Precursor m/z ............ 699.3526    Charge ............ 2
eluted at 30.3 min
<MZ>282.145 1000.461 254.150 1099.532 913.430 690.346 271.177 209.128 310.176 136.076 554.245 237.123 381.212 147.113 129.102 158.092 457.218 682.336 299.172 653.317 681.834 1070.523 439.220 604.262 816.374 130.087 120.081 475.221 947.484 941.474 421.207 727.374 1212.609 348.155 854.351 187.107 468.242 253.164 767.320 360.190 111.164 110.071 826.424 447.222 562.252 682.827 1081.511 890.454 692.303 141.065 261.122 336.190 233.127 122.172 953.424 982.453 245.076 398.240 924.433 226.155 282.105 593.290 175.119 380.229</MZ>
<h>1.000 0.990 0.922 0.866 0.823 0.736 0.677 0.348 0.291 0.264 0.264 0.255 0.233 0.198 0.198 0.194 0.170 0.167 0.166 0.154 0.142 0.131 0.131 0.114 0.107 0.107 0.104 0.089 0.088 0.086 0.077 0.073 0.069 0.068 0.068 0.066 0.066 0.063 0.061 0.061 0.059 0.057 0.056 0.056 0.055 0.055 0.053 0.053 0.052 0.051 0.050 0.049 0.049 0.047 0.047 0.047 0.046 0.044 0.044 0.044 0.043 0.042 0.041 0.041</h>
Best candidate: [+57.0215]-QIVSPYVDEYK
Posterior probability: 35%
Neutral mass: 1396.691 Da
Peaks accounted for: y1-H2O at 129.10, y1-NH3 at 130.09, imm Y at 136.08, y1 at 147.11, a1 at 158.09, int. VS at 187.11, int. PY-CO at 233.13, int. DE at 245.08, int. PY at 261.12, a2 at 271.18, b2-NH3 at 282.15, b2 at 299.17, y2 at 310.18, int. SPY at 348.16, int. PYV at 360.19, b3-H2O at 380.23, b3-NH3 at 381.21, b3 at 398.24, y3-H2O at 421.21, y3 at 439.22, int. VSPY at 447.22, y7^2+ at 457.22, b4-NH3 at 468.24, int. PYVD at 475.22, y4 at 554.25, int. PYVDE at 604.26, y5 at 653.32, prec-H2O^2+ at 690.35, b6-H2O at 727.37, int. PYVDEY at 767.32, y6 at 816.37, y7 at 913.43, b8-H2O at 941.47, y8-H2O at 982.45, y8 at 1000.46, b9-H2O at 1070.52, y9-H2O at 1081.51, y9 at 1099.53, y10 at 1212.61

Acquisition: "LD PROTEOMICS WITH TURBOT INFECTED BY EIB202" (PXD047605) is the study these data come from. Organism: Scophthalmus maximus. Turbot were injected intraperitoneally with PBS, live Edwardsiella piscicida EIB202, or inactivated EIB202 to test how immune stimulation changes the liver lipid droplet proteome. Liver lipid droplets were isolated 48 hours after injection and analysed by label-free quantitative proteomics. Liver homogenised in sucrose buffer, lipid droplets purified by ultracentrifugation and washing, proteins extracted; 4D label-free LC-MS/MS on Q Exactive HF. Recorded for this sample: material: liver lipid droplets; time: 48 hours post-injection; treatment: PBS injection (control). Digest: trypsin. Spectra were recorded on Q Exactive HF using HCD fragmentation.